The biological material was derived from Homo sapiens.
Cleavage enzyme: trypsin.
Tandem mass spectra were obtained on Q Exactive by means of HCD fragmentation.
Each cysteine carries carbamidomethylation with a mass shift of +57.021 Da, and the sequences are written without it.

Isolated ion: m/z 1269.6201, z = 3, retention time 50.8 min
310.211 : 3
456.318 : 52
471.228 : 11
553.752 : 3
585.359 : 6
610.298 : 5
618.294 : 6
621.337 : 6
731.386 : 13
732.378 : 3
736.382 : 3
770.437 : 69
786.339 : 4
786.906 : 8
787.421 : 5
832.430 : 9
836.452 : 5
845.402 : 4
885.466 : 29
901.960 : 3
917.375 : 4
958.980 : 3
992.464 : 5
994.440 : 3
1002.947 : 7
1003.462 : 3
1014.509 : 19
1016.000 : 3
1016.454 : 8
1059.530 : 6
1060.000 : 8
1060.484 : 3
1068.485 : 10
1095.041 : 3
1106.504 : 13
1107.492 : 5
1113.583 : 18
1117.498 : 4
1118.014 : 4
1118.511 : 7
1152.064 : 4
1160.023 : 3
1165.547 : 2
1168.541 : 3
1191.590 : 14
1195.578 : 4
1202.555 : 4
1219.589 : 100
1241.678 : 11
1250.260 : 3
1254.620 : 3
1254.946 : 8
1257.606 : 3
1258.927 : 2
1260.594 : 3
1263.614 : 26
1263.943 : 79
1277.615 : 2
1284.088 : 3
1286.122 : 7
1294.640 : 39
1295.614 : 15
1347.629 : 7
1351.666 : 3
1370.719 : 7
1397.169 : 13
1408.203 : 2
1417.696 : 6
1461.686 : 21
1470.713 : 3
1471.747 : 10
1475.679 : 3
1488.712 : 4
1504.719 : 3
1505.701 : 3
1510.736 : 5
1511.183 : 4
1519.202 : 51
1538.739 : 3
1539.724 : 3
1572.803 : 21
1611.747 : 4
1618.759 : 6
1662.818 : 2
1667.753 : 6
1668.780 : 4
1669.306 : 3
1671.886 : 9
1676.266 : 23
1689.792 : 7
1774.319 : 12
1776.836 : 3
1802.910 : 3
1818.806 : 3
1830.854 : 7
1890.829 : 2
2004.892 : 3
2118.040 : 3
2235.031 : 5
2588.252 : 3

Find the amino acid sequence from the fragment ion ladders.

Neutral mass 3805.838 Da (precursor m/z 1269.6201, 3+).

The y-ion series, read from the C-terminus, with a start of 19.018 (water plus a proton):
y(n) 456.318: +437.300 = an unread stretch
y(n) 585.359: +129.041 = E
y(n) 770.437: +185.078 = a mass that would fit A + N, or G + Q
y(n) 885.466: +115.029 = a mass that would fit D
y(n) 1014.509: +129.043 = E
y(n) 1113.583: +99.074 = V
y(n) 1241.678: +128.095 = K
y(n) 1370.719: +129.041 = E
y(n) 1471.747: +101.028 = T
y(n) 1572.803: +101.056 = T
y(n) 1671.886: +99.083 = V
y(n) 1802.910: +131.024 = M
y(n) 2118.040: +315.130 = a mass that would fit E + W
y(n) 2588.252: +470.212 = an unread stretch
Step from the last y ion to MH+: 1218.59 = an unread stretch

The b ions, taken from the N-terminus, build up from a proton (1.007):
b(n) 471.228: +470.221 = an unread stretch
b(n) 618.294: +147.066 = F
b(n) 731.386: +113.092 = L/I
b(n) 832.430: +101.044 = T
b(n) 992.464: +160.034 = C(+57.02)
b(n) 1106.504: +114.040 = N
b(n) 1219.589: +113.085 = L/I
b(n) 1417.696: +198.107 = a mass that would fit P + T
b(n) 1504.719: +87.023 = S
b(n) 1618.759: +114.040 = N
b(n) 1689.792: +71.033 = A
b(n) 1776.836: +87.044 = S
b(n) 2235.031: +458.195 = an unread stretch

Given the precursor mass, the b ion at 1776.836 and the y ion at 1802.910 break bonds that are 228.11 apart: a mass that would fit D + L/I, or E + V, or M + P

Partial sequence: (470.221 Da)FLTCNL(198.107 Da)SNAS(228.11 Da)MVTTEKVE(115.029 Da)(185.078 Da)E(437.300 Da). Read L as L or I.

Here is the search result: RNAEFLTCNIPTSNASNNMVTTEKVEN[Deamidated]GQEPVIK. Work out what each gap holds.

470.221 = RNAE (calculated 470.224)
198.107 = PT (calculated 198.100)
228.11 = NN (calculated 228.086)
115.029 = N[Deamidated] (calculated 115.027)
185.078 = GQ (calculated 185.080)
437.300 = PVIK (calculated 437.300)
Calculated mass 3805.825 Da; observed 3805.838 Da.

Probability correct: 0.99
What each peak is: 310.211 [internal PVI] | 456.318 [y4+] | 471.228 [b4+] | 553.752 [b9++] | 585.359 [y5+] | 610.298 [b10++] | 618.294 [b5+] | 621.337 [y11++] | 731.386 [b6+] | 736.382 [y13++] | 770.437 [y7+] | 786.906 [y14++] | 832.430 [b7+] | 836.452 [y15++] | 845.402 [b15++] | 885.466 [y8+] | 901.960 [y16++] | 958.980 [y17++] | 992.464 [b8+] | 994.440 [b18-NH3++] | 1002.947 [b18++] | 1014.509 [y9+] | 1016.000 [y18++] | 1059.530 [y19++] | 1068.485 [b19++] | 1095.041 [y20++] | 1106.504 [b9+] | 1113.583 [y10+] | 1118.014 [b20++] | 1118.511 [b20++ iso1] | 1152.064 [y21++] | 1160.023 [b21-NH3++] | 1168.541 [b21++] | 1191.590 [a10+] | 1195.578 [y22++] | 1202.555 [b10-NH3+] | 1219.589 [b10+] | 1241.678 [y11+] | 1263.614 [prec-H2O+++] | 1263.943 [prec-NH3+++] | 1286.122 [y24-NH3++] | 1294.640 [y24++] | 1347.629 [b24++] | 1370.719 [y12+] | 1397.169 [b25++] | 1408.203 [y26++] | 1417.696 [b12+] | 1461.686 [b26++] | 1471.747 [y13+] | 1504.719 [b13+] | 1519.202 [b27++] | 1538.739 [y28++] | 1572.803 [y14+] | 1611.747 [b29++] | 1618.759 [b14+] | 1667.753 [b30-NH3++] | 1668.780 [y30++] | 1671.886 [y15+] | 1676.266 [b30++] | 1689.792 [b15+] | 1774.319 [b32++] | 1776.836 [b16+] | 1802.910 [y16+] | 1830.854 [b33++] | 2004.892 [b18+] | 2118.040 [y19+] | 2235.031 [b20+] | 2588.252 [y24+]